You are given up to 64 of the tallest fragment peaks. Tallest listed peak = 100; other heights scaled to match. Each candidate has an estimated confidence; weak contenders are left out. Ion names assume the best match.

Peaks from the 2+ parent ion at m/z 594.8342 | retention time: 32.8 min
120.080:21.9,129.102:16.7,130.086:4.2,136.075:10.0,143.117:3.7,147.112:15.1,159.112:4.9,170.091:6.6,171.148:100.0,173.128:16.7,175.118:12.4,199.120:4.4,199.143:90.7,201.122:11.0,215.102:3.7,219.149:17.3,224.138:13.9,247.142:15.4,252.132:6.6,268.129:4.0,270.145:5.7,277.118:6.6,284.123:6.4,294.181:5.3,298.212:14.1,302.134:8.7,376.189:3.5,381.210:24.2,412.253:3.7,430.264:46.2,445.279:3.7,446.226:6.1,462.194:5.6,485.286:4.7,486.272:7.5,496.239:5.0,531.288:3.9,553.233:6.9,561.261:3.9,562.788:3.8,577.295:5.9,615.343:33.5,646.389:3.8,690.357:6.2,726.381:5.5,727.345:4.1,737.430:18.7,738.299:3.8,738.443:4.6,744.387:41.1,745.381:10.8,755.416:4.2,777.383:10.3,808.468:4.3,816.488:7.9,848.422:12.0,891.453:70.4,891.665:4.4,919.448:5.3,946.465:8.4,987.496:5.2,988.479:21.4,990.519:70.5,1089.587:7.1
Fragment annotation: 147.112 (y(1)); 430.264 (y(4)); 615.343 (y(6)); 744.387 (y(7)); 891.453 (y(8)); 446.226 (y(8)^2); 990.519 (y(9)); 1089.587 (y(10)); 199.143 (b(2)); 298.212 (b(3)); 445.279 (b(4)); 129.102 (y(1)-H2O); 130.086 (y(1)-NH3); 412.253 (y(4)-H2O); 726.381 (y(7)-H2O); 171.148 (a(2)); 219.149 (int(VF-CO)); 247.142 (int(VF)); 277.118 (int(FE)); 462.194 (int(FEGQ)); 120.080 (imm. F)
Likeliest peptide: VVVFEGQPSVK, probability 99%
Mods: none; Monoisotopic mass: 1187.6550 Da; Precursor error: -1.0 ppm; Explained intensity: 64%; Backbone bonds with an ion: 7 of 10; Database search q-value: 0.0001; Protein match: ABC transporter, class E (abce-1, Q9U2K8); Residues: 542-552; Taxon: Caenorhabditis elegans; Stretches of unproven order: G6-Q7, P8-V10

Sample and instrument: The sample was sourced from Caenorhabditis elegans. Experimental condition: material: embryos; treatment: heat stress (26 °C); extract: GFP-Trap immunoprecipitation. The protein sample was treated with trypsin for digestion. Acquisition: HCD on Orbitrap Exploris 480.